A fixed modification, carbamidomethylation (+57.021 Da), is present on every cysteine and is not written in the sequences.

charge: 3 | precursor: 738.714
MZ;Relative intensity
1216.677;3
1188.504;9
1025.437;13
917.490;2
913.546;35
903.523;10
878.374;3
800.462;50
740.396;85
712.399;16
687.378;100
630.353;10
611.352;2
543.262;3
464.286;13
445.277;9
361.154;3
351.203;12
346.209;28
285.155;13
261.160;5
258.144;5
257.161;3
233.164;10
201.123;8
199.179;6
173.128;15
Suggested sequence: SLCALM[+15.9949]GEFYILLGNAVAQK, 0.50 or SLCSLMGEFYILLGNAVAQK, 0.40
More than one peptide fits the precursor and some of the fragments.
Measured neutral mass: 2213.120 Da
Fragment assignments under the best match: 173.128 a2; 201.123 b2; 257.161 y2-18; 258.144 y2-17; 285.155 internal LGN; 346.209 y3; 361.154 b3; 445.277 y4; 630.353 y6; 687.378 y7; 800.462 y8; 878.374 b8; 913.546 y9; 1025.437 b9; 1188.504 b10

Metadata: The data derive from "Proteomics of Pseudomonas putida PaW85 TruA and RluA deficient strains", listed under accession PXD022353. The sample was obtained from Pseudomonas putida KT2440. Sample details: strain: PaW85 (KT2440 isogenic); material: whole cells; genotype: truA deletion; medium: M9 glucose + casamino acids; time: mid-log phase. Enzymatic digestion was performed using trypsin. MS/MS acquired on LTQ Orbitrap XL.